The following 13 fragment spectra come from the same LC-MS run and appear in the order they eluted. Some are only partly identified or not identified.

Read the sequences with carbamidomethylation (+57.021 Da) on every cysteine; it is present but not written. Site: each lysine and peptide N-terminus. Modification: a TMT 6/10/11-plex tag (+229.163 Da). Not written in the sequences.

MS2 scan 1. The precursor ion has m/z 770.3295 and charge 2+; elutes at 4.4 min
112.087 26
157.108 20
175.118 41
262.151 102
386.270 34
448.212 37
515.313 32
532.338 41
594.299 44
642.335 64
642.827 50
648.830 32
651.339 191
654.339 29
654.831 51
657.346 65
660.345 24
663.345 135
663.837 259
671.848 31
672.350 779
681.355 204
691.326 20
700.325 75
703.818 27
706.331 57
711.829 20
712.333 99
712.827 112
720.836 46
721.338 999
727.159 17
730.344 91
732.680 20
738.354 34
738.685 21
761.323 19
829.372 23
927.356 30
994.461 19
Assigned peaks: 112.087 [Imm-R-NH3]; 157.108 [y1-H2O]; 175.118 [y1]; 262.151 [y2]; 386.270 [b1]; 448.212 [y4]; 515.313 [b2]; 721.338 [precursor-H3PO4++]; 761.323 [precursor-H2O++]; 927.356 [y8-H3PO4]; 994.461 [b6-H3PO4]
Likeliest peptide: RES[Phospho]RSS[Phospho]GESR, probability 40%; alternatively RES[Phospho]RS[Phospho]SGESR, probability 30%; alternatively RESRS[Phospho]S[Phospho]GESR, probability 25%
The peaks do not settle the modification site.
Precursor neutral mass: 1538.644 Da

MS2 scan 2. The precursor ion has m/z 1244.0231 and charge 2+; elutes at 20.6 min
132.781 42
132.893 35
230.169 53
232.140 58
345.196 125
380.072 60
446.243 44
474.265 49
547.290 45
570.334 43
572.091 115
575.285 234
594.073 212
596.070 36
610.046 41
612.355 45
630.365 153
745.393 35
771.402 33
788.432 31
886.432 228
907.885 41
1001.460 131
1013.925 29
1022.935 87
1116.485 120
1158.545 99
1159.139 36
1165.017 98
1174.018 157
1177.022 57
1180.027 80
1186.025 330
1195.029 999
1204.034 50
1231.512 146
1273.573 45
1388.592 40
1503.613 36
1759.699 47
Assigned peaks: 230.169 [tag ion]; 232.140 [y2]; 345.196 [b1]; 446.243 [b2]; 547.290 [a3]; 575.285 [b3]; 612.355 [y5-H2O]; 630.365 [y5]; 745.393 [y6]; 771.402 [b5]; 886.432 [b6]; 907.885 [y16-H3PO4++]; 1001.460 [b7]; 1022.935 [y18-H3PO4++]; 1116.485 [b8]; 1158.545 [y10-H3PO4]; 1195.029 [precursor-H3PO4++]; 1231.512 [b9]; 1273.573 [y11-H3PO4]; 1388.592 [y12-H3PO4]; 1503.613 [y13-H3PO4]; 1759.699 [b14-H3PO4]
Likeliest peptide: DTEPVDDDDQS[Phospho]SEDLREGR, probability 55%; alternatively DTEPVDDDDQSS[Phospho]EDLREGR, probability 45%
The peaks do not settle the modification site.
Precursor neutral mass: 2486.032 Da

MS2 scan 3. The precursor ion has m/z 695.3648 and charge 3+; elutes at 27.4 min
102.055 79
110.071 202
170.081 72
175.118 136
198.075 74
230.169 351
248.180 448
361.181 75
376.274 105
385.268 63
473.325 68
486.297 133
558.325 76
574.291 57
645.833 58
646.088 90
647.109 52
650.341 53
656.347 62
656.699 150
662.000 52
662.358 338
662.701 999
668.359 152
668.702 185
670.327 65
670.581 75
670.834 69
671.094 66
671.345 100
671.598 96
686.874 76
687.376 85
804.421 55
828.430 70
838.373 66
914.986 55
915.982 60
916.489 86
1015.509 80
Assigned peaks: 175.118 [y1]; 230.169 [tag ion]; 385.268 [b3-H3PO4++]; 486.297 [b5-H3PO4++]; 558.325 [b7-H3PO4++]; 574.291 [y5]; 662.701 [precursor-H3PO4+++]; 804.421 [b11++]; 1015.509 [y10]
Likeliest peptide: KLS[Phospho]SDSGPLSPTNSR, probability 75%; alternatively KLSS[Phospho]DSGPLSPTNSR, probability 15%
The peaks do not settle the modification site.
Precursor neutral mass: 2083.073 Da

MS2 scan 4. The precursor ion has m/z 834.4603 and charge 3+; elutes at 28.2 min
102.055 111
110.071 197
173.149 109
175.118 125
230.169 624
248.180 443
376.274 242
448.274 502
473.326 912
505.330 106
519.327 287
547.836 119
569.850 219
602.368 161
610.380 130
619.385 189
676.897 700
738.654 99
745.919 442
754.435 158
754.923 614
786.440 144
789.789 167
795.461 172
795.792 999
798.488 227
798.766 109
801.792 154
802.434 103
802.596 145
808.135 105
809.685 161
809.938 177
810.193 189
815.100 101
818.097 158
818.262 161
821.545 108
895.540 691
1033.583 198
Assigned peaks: 102.055 [Imm-E]; 110.071 [Imm-H]; 230.169 [tag ion]; 376.274 [y1]; 448.274 [y6++]; 473.326 [y2]; 519.327 [b5++]; 569.850 [b6++]; 602.368 [y3]; 610.380 [b7-H2O++]; 619.385 [b7++]; 676.897 [b8++]; 754.923 [b10-H3PO4++]; 798.488 [y5]; 801.792 [precursor-H3PO4+++]; 895.540 [y6]
Likeliest peptide: AKEIHTVDSS[Phospho]PPVEPK, probability 90%; alternatively AKEIHTVDS[Phospho]SPPVEPK, probability 5%
The peaks do not settle the modification site.
Error: +1.7 ppm
Matched intensity: 55%
Precursor neutral mass: 2500.359 Da
Order taken from the database: A1-H5, S9-S10, P12-V13

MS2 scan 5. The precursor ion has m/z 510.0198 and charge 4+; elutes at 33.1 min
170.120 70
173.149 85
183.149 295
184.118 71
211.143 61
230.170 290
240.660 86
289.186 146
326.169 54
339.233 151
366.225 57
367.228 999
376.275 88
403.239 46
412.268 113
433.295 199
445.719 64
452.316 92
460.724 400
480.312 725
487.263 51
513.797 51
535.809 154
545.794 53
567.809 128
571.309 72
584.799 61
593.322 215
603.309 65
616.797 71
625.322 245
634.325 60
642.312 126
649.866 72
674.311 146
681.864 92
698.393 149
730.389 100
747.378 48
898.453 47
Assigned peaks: 183.149 [int. LP-CO]; 184.118 [b1++]; 211.143 [int. LP]; 230.170 [tag ion]; 240.660 [b2++]; 289.186 [b3++]; 326.169 [int. PID]; 339.233 [a1]; 367.228 [b1]; 376.275 [y1]; 403.239 [b5++]; 433.295 [y2]; 452.316 [a2]; 480.312 [b2]; 567.809 [y8-H3PO4++]; 584.799 [y8-CH4SO++]; 616.797 [y8++]; 625.322 [y9-H3PO4++]; 642.312 [y9-CH4SO++]; 674.311 [y9++]; 681.864 [y10-H3PO4++]; 730.389 [y11-H3PO4++]
Likeliest peptide: HLPIDLRTS[Phospho]M[Oxidation]DGK, probability 65%; alternatively HLPIDLRT[Phospho]SM[Oxidation]DGK, probability 35%
The peaks do not settle the modification site.
Precursor neutral mass: 2036.050 Da

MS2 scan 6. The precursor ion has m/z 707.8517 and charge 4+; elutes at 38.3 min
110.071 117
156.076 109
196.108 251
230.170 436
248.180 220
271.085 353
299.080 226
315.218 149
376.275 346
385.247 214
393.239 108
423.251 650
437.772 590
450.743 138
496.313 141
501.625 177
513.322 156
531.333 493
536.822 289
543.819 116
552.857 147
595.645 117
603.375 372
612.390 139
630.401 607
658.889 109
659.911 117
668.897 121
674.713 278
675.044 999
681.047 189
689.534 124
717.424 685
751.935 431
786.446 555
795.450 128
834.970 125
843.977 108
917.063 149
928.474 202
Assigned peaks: 230.170 [tag ion]; 376.275 [y1]; 496.313 [y4++]; 513.322 [b3-H2O]; 531.333 [b3]; 552.857 [y5++]; 595.645 [y11+++]; 603.375 [y6++]; 612.390 [b4-H2O]; 630.401 [b4]; 668.897 [y7++]; 717.424 [y8++]; 751.935 [y9-H3PO4++]; 795.450 [y10-H3PO4++]; 843.977 [y11-H3PO4++]
Likeliest peptide: TVTVS[Phospho]SCPSS[Phospho]PMTLKEEK, probability 80%; alternatively TVTVSS[Phospho]CPSS[Phospho]PMTLKEEK, probability 15%
The peaks do not settle the modification site.
Precursor neutral mass: 2827.378 Da

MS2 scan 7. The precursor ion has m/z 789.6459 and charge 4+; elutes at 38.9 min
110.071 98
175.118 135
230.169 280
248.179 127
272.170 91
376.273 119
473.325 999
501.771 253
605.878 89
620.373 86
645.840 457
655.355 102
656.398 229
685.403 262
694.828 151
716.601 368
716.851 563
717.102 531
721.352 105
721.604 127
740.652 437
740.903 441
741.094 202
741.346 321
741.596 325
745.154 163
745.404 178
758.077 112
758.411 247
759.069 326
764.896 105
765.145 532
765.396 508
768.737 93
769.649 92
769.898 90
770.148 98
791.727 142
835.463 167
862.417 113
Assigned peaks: 110.071 [Imm-H]; 230.169 [tag ion]; 376.273 [y1]; 473.325 [y2]; 620.373 [y8-H3PO4++]; 645.840 [b9-H3PO4++]; 656.398 [b4-H3PO4]; 685.403 [y4]; 694.828 [b9++]; 765.145 [precursor-H3PO4++++]; 765.396 [precursor-H3PO4++++ 13C]; 835.463 [y12-H3PO4++]
Likeliest peptide: MIIS[Phospho]PERHDPFADGGKT[Phospho]PDPK, probability 90%
Error: +0.4 ppm
Matched intensity: 39%
Precursor neutral mass: 3154.554 Da
Order taken from the database: M1-D9, P10-T17, P18-D19

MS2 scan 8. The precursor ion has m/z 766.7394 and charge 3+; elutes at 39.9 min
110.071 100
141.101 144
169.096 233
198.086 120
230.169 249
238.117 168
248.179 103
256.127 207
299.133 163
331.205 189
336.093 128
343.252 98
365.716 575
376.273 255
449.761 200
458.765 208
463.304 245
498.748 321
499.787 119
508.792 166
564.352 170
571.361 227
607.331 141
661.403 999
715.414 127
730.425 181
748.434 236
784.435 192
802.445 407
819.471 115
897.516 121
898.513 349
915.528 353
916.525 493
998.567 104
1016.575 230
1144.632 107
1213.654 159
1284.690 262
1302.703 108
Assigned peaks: 141.101 [int. AP-CO]; 169.096 [int. AP]; 230.169 [tag ion]; 238.117 [int. PAS-H2O]; 256.127 [int. PAS]; 331.205 [y4++]; 336.093 [int. S[Phospho]AP]; 343.252 [b1]; 365.716 [y5-H2O++]; 376.273 [y1]; 449.761 [y7-H2O++]; 458.765 [y7++]; 463.304 [y2]; 564.352 [y3]; 571.361 [b3]; 661.403 [y4]; 715.414 [b5]; 730.425 [y5-H2O]; 748.434 [y5]; 784.435 [b6-H2O]; 802.445 [b6]; 819.471 [y6]; 897.516 [b7-H2O]; 898.513 [y7-H2O]; 915.528 [b7]; 916.525 [y7]; 998.567 [b8-H2O]; 1016.575 [b8]; 1144.632 [b9]; 1213.654 [b10-H3PO4]; 1284.690 [b11-H3PO4]
Likeliest peptide: ILDSGSLTQS[Phospho]APASPTSK, probability 98%
Error: +1.8 ppm
Matched intensity: 85%
Precursor neutral mass: 2297.196 Da
Order taken from the database: L2-D3, S4-G5, S10-A11

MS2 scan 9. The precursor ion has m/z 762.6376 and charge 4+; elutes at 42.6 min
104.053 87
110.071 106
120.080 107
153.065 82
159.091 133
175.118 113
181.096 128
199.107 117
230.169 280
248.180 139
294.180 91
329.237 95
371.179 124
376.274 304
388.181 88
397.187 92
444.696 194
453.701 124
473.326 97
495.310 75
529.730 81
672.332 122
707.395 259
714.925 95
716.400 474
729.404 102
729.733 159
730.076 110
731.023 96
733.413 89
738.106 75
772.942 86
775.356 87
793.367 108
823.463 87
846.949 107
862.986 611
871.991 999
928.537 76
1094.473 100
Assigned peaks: 104.053 [Imm-M]; 175.118 [y1]; 181.096 [int. PT-H2O]; 199.107 [int. PT]; 230.169 [tag ion]; 707.395 [y11-H2O++]; 716.400 [y11++]; 733.413 [y7]; 772.942 [y12++]; 775.356 [b5-H2O]; 793.367 [b5]; 823.463 [y13++]; 862.986 [y14-H2O++]; 871.991 [y14++]; 928.537 [y15++]; 1094.473 [b8-H3PO4]
Likeliest peptide: NM[Oxidation]SQSMS[Phospho]TLPTLPEKDSAISLSR, probability 40%; alternatively NM[Oxidation]S[Phospho]QSMSTLPTLPEKDSAISLSR, probability 20%; alternatively NM[Oxidation]SQS[Phospho]MSTLPTLPEKDSAISLSR, probability 15%; alternatively NM[Oxidation]SQSMST[Phospho]LPTLPEKDSAISLSR, probability 10%
The peaks do not settle the modification site.
Precursor neutral mass: 3046.521 Da

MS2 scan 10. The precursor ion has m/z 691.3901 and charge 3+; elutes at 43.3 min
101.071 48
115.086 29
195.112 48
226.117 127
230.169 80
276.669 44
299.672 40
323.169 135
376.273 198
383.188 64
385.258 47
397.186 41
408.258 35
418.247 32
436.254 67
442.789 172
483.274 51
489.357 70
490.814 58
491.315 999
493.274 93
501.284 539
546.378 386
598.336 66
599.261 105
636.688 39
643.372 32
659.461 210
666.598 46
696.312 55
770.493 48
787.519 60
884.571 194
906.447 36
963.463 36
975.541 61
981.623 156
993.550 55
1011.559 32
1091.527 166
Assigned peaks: 101.071 [Imm-Q]; 195.112 [int. PP]; 226.117 [int. QP]; 230.169 [tag ion]; 323.169 [int. QPP]; 376.273 [y1]; 418.247 [b2]; 436.254 [int. PPQL]; 442.789 [y6++]; 489.357 [y2]; 491.315 [y7++]; 493.274 [int. PPLGQ]; 501.284 [b3-H3PO4]; 546.378 [y3]; 598.336 [b4-H3PO4]; 599.261 [b3]; 659.461 [y4]; 696.312 [b4]; 770.493 [y5-NH3]; 787.519 [y5]; 884.571 [y6]; 906.447 [b6]; 963.463 [b7]; 981.623 [y7]; 993.550 [b8-H3PO4]; 1091.527 [b8]
Likeliest peptide: TST[Phospho]PPLGQPPQLGLK, probability 90%; alternatively TS[Phospho]TPPLGQPPQLGLK, probability 5%
The peaks do not settle the modification site.
Error: +0.0 ppm
Matched intensity: 87%
Precursor neutral mass: 2071.148 Da
Order taken from the database: T1-S2, P5-L6

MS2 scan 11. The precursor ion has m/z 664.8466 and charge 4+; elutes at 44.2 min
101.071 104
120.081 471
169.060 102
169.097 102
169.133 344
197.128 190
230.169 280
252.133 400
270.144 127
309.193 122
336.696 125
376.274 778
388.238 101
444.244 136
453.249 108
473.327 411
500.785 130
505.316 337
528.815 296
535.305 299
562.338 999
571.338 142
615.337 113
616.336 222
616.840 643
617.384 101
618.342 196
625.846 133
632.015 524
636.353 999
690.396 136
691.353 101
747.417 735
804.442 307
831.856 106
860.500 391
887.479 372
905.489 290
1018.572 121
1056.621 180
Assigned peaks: 101.071 [Imm-Q]; 120.081 [Imm-F]; 169.097 [int. PA]; 169.133 [int. PV-CO]; 197.128 [int. PV]; 230.169 [tag ion]; 252.133 [int. TPA-H2O]; 270.144 [int. TPA]; 336.696 [y4-H2O++]; 376.274 [y1]; 388.238 [b2]; 505.316 [y2]; 528.815 [y8++]; 535.305 [b3]; 562.338 [y3]; 618.342 [b4-H2O]; 636.353 [b4]; 690.396 [y4]; 747.417 [y5]; 804.442 [b6]; 860.500 [y6]; 887.479 [b7-H2O]; 905.489 [b7]; 1018.572 [b8]; 1056.621 [y8]
Likeliest peptide: SAFTPATLSGSS[Phospho]PSPVLGQGEK, probability 40%; alternatively SAFTPATLSGSSPS[Phospho]PVLGQGEK, probability 30%; alternatively SAFTPATLSGS[Phospho]SPSPVLGQGEK, probability 15%; alternatively SAFTPATLS[Phospho]GSSPSPVLGQGEK, probability 10%
The peaks do not settle the modification site.
Precursor neutral mass: 2655.357 Da

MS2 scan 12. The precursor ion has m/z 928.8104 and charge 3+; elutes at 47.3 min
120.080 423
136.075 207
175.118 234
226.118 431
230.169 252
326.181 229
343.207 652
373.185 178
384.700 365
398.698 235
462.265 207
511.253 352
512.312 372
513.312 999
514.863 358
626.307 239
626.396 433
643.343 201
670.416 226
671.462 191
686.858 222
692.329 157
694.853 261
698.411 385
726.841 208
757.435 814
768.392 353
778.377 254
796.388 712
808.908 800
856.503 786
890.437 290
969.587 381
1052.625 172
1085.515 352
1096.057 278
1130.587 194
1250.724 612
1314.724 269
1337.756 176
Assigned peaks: 120.080 [Imm-F]; 175.118 [y1]; 226.118 [int. PQ]; 230.169 [tag ion]; 326.181 [y3-NH3]; 343.207 [y3]; 373.185 [int. PQF]; 398.698 [b5++]; 462.265 [b7-H3PO4++]; 511.253 [b7++]; 512.312 [b3-H3PO4]; 513.312 [y5]; 626.307 [b9-H2O++]; 626.396 [y6]; 643.343 [b10-H3PO4++]; 686.858 [b11-H3PO4++]; 692.329 [b10++]; 698.411 [b5-H3PO4]; 726.841 [b11-H2O++]; 757.435 [y7]; 768.392 [a5]; 778.377 [b5-H2O]; 796.388 [b5]; 856.503 [y8]; 969.587 [y9]; 1052.625 [y10-CH4SO]; 1250.724 [y12-CH4SO]; 1314.724 [y12]; 1337.756 [y13-CH4SO]
Likeliest peptide: RGS[Phospho]SVPQFTNSPTM[Oxidation]IVMIGLPAR, probability 90%; alternatively RGSS[Phospho]VPQFTNSPTM[Oxidation]IVMIGLPAR, probability 10%
The peaks do not settle the modification site.
Error: +1.0 ppm
Matched intensity: 76%
Precursor neutral mass: 2783.409 Da
Order taken from the database: R1-V5, P6-Q7, F8-N10, P12-M14, G19-L20, P21-A22

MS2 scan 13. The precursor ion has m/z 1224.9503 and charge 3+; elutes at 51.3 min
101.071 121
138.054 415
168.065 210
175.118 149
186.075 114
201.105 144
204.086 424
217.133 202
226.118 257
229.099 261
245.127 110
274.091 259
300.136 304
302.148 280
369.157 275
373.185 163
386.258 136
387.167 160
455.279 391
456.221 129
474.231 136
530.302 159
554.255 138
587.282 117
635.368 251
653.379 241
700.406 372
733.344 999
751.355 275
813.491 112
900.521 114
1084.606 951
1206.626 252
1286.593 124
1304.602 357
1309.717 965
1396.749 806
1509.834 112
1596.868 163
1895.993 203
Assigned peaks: 101.071 [Imm-Q]; 175.118 [y1]; 201.105 [int. PM-CO]; 217.133 [int. PF-CO]; 226.118 [int. PQ]; 229.099 [int. PM]; 245.127 [int. PF]; 300.136 [int. PMA]; 302.148 [int. PFG]; 373.185 [int. PFGA]; 386.258 [b2]; 387.167 [int. PMAS]; 455.279 [b3-H3PO4]; 474.231 [int. PFGAT]; 530.302 [y4]; 554.255 [int. PPSASN]; 587.282 [int. PMASIS]; 653.379 [b5-H3PO4]; 700.406 [y6]; 733.344 [b5-H2O]; 751.355 [b5]; 813.491 [y7]; 900.521 [y8]; 1084.606 [y10]; 1206.626 [b11-H3PO4]; 1286.593 [b11-H2O]; 1304.602 [b11]; 1309.717 [y12]; 1396.749 [y13]; 1509.834 [y14]; 1596.868 [y15]; 1895.993 [y18]
Likeliest peptide: GVS[Phospho]PTPPSASNPFGATPMASISPQPSSLGLNQLR, probability 90%
Error: +1.9 ppm
Matched intensity: 82%
Precursor neutral mass: 3671.829 Da
Order taken from the database: G1-V2, S3-T5, P6-N11, P12-T16, P17-A19, P23-Q24, P25-S26, G29-L30, N31-L33

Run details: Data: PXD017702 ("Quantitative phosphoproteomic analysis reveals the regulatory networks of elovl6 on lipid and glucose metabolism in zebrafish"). The sample originates from Danio rerio. Sample conditions: material: liver; extract: IMAC phosphopeptide enrichment; tmt mix: wild type and elovl6 knockout livers. Enzymatic digestion was performed using trypsin. The peptide ions were fragmented by HCD; the mass spectrometer was Q Exactive Plus.